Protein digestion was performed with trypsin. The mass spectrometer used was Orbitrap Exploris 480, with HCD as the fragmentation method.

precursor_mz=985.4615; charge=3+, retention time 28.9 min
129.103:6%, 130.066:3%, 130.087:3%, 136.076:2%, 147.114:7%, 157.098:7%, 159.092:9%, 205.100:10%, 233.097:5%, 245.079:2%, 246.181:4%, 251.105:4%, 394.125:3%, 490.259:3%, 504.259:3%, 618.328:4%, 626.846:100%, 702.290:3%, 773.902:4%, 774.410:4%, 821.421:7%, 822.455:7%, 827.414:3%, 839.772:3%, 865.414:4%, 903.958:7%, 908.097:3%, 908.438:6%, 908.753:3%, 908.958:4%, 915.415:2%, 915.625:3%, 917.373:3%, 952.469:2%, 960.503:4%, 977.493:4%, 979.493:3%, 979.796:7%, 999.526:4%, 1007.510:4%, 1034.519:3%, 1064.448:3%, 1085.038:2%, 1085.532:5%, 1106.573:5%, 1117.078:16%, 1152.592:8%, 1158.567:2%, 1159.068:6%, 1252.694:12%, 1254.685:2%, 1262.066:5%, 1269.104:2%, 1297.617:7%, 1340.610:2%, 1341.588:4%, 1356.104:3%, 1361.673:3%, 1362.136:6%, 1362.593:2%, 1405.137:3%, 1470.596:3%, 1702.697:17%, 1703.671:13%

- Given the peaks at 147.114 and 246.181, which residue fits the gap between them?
  Between the peaks lies a gap of 99.067, matching valine (V), for which the residue mass is 99.068.

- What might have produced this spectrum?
    TMEGGYFTNHYSAQDPRPEVQNWVK (0.99)

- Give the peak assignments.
  y10^2 = 626.846, b15 = 1702.697, y10 = 1252.694, a2 = 205.100, immonium W = 159.092, y1 = 147.114, p-NH3^3 = 979.796, y19^2+i = 1159.068, y1-H2O = 129.103, y23^3+i = 908.438, y18^2+i = 1085.532, b2 = 233.097, b22^2 = 1262.066, y16^2 = 977.493, y15^2 = 908.958, y8 = 999.526, int. YS = 251.105, y10-NH3^2 = 618.328, y2 = 246.181, y1-NH3 = 130.087, y17^2 = 1034.519, y23^2 = 1361.673, y14^2 = 827.414, y23^3 = 908.097, y19^2 = 1158.567, y18^2 = 1085.038, immonium Y = 136.076